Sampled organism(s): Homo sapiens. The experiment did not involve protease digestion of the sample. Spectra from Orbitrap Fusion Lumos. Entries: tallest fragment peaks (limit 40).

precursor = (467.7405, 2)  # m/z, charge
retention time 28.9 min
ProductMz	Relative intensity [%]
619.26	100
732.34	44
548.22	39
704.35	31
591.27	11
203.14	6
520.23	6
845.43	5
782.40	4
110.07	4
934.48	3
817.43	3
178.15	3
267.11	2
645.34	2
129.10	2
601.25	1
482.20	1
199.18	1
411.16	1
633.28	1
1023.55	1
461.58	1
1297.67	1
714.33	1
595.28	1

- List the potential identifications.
  HESGHAIIA
Posterior probability: 99%
Not ruled out: none found

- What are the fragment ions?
  110.07 H immonium, 203.14 y2, 267.11 b2, 411.16 b4, 520.23 a5, 548.22 b5, 591.27 a6, 601.25 b6-H2O, 619.26 b6, 704.35 a7, 714.33 b7-H2O, 732.34 b7, 817.43 a8, 845.43 b8, 934.48 precursor